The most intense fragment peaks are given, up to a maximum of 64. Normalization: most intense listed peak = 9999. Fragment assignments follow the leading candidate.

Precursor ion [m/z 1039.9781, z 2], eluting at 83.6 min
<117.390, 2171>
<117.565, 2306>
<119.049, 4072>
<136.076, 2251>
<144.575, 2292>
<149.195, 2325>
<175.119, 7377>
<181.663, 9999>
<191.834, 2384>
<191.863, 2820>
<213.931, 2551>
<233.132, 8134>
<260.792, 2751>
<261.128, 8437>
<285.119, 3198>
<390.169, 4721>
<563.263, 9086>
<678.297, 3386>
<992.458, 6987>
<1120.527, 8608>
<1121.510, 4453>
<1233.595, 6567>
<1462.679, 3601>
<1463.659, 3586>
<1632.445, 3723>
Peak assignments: 175.119 = y1, 563.263 = y4, 678.297 = y5, 992.458 = y8, 1120.527 = y9, 1233.595 = y10, 1462.679 = y12, 261.128 = b2, 390.169 = b3, 233.132 = a2
Interpretation: M[+15.9949]LEQVNDIQSNIDQMER (99%)
Mods: oxidation on M1
Molecular formula: C83H139N25O33S2
Error: +0.4 ppm
Bond coverage: 9 of 16
Protein: Siderophore exporter MmpL5 (mmpL5, P9WJV1)
Location: 522-538
Protein's organism: Mycobacterium tuberculosis
Residues the ladder does not order: M1-L2, Q4-V5, N6-D7, S10-I12, Q14-E16

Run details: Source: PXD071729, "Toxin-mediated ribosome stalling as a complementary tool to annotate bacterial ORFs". Derived from Mycobacterium tuberculosis H37Rv. Protease: trypsin. Spectra from Orbitrap Eclipse.